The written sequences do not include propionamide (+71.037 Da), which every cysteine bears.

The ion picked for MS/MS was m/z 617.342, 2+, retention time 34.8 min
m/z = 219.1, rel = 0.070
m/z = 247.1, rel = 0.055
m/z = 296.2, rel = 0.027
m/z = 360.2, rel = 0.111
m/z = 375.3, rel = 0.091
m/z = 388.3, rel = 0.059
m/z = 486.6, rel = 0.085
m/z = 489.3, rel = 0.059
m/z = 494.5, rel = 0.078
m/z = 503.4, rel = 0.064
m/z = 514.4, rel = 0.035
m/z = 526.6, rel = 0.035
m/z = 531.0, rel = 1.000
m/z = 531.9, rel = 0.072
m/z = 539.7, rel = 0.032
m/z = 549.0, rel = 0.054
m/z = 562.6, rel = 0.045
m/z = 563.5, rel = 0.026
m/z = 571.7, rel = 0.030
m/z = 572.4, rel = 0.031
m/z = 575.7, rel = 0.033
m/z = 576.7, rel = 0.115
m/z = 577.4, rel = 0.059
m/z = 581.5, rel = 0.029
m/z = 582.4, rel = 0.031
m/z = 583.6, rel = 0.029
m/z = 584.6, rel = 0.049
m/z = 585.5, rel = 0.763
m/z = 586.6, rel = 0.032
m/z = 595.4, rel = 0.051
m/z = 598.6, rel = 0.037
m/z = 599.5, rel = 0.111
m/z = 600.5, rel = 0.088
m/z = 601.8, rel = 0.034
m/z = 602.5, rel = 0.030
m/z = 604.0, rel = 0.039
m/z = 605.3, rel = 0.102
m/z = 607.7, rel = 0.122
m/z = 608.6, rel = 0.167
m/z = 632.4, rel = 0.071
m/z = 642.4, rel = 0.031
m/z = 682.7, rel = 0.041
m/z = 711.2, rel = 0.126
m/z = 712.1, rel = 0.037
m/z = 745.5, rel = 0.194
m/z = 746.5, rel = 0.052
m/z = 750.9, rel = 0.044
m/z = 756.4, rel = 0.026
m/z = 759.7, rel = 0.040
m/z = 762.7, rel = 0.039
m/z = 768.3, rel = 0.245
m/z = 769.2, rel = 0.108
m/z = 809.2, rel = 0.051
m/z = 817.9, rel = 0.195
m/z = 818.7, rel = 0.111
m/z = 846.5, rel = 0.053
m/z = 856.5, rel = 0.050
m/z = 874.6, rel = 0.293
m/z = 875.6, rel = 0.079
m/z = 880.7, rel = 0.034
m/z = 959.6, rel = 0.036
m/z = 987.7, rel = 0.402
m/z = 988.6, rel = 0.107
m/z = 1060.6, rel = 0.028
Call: M[Oxidation]VLEIEDIKK [99%]
Elemental formula: C54H96N12O18S | Calculated monoisotopic mass: 1232.6686 Da | Matched intensity: 29% | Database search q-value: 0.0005 | Neutral mass: 1232.669 Da
What each peak is:
- y3+, 388.3
- y4+, 503.4
- y5+, 632.4
- y6+, 745.5
- y7+, 874.6
- y8+, 987.7
- b3+, 360.2
- b4+, 489.3
- b5+, 602.5
- b7+, 846.5
- b8+, 959.6
- y7-H2O+, 856.5
- a2+, 219.1
- prec-H2O++, 608.6
- y6+ isotope, 746.5
- y7+ isotope, 875.6
- y8+ isotope, 988.6

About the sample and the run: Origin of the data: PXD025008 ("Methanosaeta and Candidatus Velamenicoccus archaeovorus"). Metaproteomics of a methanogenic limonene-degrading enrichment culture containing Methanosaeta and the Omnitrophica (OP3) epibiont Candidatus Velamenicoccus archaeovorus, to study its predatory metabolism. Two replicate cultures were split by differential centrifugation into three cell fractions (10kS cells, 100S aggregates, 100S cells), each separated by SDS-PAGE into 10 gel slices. The sample: run type: fraction series; organism: Methanosaeta and Candidatus Velamenicoccus archaeovorus (enrichment culture); material: cells; medium: methanogenic medium with limonene as carbon source; extract: 10 000 S pellet (10kS cells); fraction: gel slice 10. enzyme=trypsin. Mass spectrometer LTQ Orbitrap Velos, fragmentation CID. Expect fragment mass errors of up to 0.5 m/z.